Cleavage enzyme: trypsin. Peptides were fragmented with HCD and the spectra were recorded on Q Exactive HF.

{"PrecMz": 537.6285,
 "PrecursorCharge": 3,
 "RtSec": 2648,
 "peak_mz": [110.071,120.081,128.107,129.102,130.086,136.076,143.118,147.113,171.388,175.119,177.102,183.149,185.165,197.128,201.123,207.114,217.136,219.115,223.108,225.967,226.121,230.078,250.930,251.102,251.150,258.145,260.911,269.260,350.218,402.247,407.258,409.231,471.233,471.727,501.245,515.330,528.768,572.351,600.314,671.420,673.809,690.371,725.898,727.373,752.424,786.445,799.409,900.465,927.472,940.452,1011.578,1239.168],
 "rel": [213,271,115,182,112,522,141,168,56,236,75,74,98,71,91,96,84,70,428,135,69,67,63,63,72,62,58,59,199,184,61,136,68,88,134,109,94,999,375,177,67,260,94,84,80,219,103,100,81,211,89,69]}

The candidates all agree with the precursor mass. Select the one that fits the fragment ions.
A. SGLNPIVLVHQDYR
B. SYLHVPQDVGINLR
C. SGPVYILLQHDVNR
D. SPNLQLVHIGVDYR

B fits best. Count of matched b and y ions: 2 for A, 10 for B, 1 for C and 2 for D.

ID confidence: very strong, 99%
Assignments: 572.351 = y5; 136.076 = immonium Y; 223.108 = a2; 600.314 = b5; 175.119 = y1; 786.445 = y7; 110.071 = immonium H; 940.452 = b8; 350.218 = int LHV; 402.247 = y3; 671.420 = y6; 501.245 = b4; 515.330 = y4; 251.150 = int LH; 197.128 = int VP; 226.121 = int PQ; 251.102 = b2